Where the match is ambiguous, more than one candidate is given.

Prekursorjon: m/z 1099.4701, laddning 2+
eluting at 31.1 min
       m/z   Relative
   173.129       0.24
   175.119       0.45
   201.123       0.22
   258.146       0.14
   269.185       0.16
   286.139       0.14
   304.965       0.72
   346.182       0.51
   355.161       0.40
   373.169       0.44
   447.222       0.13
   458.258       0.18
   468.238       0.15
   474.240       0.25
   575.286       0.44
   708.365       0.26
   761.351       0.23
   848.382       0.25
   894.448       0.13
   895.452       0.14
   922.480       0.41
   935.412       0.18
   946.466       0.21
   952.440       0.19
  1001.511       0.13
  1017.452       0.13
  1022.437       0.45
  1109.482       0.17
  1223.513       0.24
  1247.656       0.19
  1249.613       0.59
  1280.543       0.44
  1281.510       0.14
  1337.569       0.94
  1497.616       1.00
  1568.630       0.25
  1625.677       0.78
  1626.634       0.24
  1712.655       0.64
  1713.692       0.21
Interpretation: SLDGLSGAC(cam)GGGGSSSSGETGAGGGR (prob. 99%)
Modified residues: carbamidomethylation on C9
Formula: C82H136N30O39S
Monoisotopic mass: 2196.9302 Da
Matched intensity: 68%
From protein: BLOC-1-related complex subunit 6 (Borcs6, Q9D6W8)
Location: 173-198
Protein's organism: Mus musculus
Observed mass: 2196.926 Da
Peaks accounted for: a2 (173.129), y1 (175.119), b2 (201.123), internal GLS (258.146), internal LDG (286.139), y4 (346.182), b4-H2O (355.161), b4 (373.169), b5-H2O (468.238), y6 (474.240), y7 (575.286), y9 (761.351), y10 (848.382), y11 (935.412), y12 (1022.437), y13 (1109.482), y15 (1223.513), y16 (1280.543), y17 (1337.569), y18 (1497.616), y19 (1568.630), y20 (1625.677), y21 (1712.655)

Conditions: Organism: Mus musculus. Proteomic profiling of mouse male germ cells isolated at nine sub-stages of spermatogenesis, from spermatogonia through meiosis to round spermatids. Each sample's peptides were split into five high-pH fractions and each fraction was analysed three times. Sample details: material: male germ cells; time: round spermatids; fraction: fraction 1. enzyme=trypsin. Fragmentation by HCD; spectra measured on Q Exactive HF.